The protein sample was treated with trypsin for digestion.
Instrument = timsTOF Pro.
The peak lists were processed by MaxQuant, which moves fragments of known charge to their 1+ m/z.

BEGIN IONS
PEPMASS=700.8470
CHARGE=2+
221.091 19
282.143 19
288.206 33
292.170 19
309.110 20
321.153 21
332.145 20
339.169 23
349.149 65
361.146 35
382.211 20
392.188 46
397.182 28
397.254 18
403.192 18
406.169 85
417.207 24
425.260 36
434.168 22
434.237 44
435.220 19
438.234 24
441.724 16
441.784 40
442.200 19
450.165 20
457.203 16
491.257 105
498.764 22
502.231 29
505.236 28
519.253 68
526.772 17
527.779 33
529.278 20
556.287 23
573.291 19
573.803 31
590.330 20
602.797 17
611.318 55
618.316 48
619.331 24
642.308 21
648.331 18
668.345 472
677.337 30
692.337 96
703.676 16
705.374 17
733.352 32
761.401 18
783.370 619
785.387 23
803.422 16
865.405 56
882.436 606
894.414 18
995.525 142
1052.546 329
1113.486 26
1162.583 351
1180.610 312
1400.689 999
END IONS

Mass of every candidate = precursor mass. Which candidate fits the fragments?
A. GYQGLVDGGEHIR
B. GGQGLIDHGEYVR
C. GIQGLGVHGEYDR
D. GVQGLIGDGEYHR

A

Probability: 99%
Annotation:
ion	m/z
b2	221.091
y2	288.206
a3	321.153
b3	349.149
y7++	392.188
b4	406.169
y3	425.260
y8++	441.724
a5	491.257
b5-NH3	502.231
b5	519.253
y10++	526.772
a6	590.330
y5	611.318
b6	618.316
y6	668.345
p-NH3++	692.337
b7	733.352
y7	783.370
y8-NH3	865.405
y8	882.436
y9	995.525
y10	1052.546
b11	1113.486
y11-H2O	1162.583
y11	1180.610
p	1400.689